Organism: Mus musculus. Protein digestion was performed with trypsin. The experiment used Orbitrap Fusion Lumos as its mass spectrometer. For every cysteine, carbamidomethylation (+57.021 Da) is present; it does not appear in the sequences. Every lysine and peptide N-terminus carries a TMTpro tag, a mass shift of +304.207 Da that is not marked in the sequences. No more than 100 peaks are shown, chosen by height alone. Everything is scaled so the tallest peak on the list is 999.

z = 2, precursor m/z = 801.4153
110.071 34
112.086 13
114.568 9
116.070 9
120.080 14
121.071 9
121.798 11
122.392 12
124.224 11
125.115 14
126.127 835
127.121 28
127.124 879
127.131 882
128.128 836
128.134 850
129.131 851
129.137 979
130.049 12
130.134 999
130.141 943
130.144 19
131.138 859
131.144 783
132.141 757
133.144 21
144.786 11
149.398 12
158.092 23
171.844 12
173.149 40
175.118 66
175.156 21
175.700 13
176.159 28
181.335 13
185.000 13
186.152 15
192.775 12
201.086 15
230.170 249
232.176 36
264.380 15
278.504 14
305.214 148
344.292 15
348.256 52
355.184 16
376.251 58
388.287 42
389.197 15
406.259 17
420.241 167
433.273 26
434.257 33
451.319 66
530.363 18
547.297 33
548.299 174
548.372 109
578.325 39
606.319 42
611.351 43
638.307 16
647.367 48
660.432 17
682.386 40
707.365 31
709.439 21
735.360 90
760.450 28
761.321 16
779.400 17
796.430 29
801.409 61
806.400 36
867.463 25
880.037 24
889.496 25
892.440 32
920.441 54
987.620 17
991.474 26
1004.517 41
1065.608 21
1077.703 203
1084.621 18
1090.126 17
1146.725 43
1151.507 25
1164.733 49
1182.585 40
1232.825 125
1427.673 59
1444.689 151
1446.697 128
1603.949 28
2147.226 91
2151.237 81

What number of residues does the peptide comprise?
The peptide has 8 residues.

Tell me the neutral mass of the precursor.
1600.816 Da, which is the difference m/z − 1.00728 multiplied by 2.

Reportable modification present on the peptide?
Negative.

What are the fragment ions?
126.127 -> reporter, 127.121 -> reporter, 127.124 -> reporter, 127.131 -> reporter, 128.128 -> reporter, 128.134 -> reporter, 129.131 -> reporter, 129.137 -> reporter, 130.134 -> reporter, 130.141 -> reporter, 130.144 -> reporter, 131.138 -> reporter, 131.144 -> reporter, 132.141 -> reporter, 133.144 -> reporter, 305.214 -> intact tag, 420.241 -> b1, 451.319 -> y1, 578.325 -> a2, 606.319 -> b2, 611.351 -> y2, 682.386 -> y3, 707.365 -> a3, 735.360 -> b3, 779.400 -> y4-NH3, 796.430 -> y4, 801.409 -> prec++, 806.400 -> b4, 867.463 -> y5, 892.440 -> a5, 920.441 -> b5, 991.474 -> b6, 1151.507 -> b7, 1182.585 -> y7

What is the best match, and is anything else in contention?
DWEANACK 99%

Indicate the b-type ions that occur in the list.
b1, b2, b3, b4, b5, b6 and b7.

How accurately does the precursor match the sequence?
Taking 801.4155 as the calculated m/z, the error equals -0.3 ppm.

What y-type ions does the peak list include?
y1, y2, y3, y4, y5 and y7.

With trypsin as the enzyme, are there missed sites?
Missed sites: 0.